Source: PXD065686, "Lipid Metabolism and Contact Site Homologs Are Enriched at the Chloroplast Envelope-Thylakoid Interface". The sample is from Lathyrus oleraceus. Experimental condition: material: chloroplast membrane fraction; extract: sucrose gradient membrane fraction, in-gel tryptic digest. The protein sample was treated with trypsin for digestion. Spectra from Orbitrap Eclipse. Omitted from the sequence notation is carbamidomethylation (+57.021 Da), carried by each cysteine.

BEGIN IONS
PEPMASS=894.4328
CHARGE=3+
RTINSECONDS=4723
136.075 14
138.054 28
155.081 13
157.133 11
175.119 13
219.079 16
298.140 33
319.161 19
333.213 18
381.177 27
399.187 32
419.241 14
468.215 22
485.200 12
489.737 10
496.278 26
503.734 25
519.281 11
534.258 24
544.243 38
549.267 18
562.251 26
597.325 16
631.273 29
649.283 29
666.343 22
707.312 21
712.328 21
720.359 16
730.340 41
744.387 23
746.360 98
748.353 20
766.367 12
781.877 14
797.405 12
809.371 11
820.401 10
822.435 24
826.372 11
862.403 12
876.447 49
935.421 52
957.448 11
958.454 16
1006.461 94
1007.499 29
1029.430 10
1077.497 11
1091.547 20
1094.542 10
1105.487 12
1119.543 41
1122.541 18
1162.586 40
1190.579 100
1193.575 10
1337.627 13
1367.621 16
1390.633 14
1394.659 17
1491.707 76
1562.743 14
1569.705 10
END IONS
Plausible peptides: {"GRDGGTYIDAIAPGGSADNAGVFTVGDK": "99%"}
Mods: none; Calculated monoisotopic mass: 2680.2729 Da; Precursor error: +1.4 ppm; Species: Pisum sativum; Residues the ladder does not order: G1-T6, G15-S16, D18-A20, G21-V22, T24-V25, G26-K28
Peak labels: 136.075 (Y immonium), 155.081 (int PG), 319.161 (y3), 468.215 (b9^2), 485.200 (int PGGSAD), 503.734 (b10^2), 519.281 (y5), 544.243 (b6), 666.343 (y6), 707.312 (b7), 746.360 (y16^2), 781.877 (y17^2), 820.401 (b8), 822.435 (y8), 876.447 (y9-17), 935.421 (b9), 1006.461 (b10), 1091.547 (a11), 1119.543 (b11), 1122.541 (y11), 1162.586 (a12), 1190.579 (b12), 1193.575 (y12), 1337.627 (y14), 1394.659 (y15), 1491.707 (y16), 1562.743 (y17)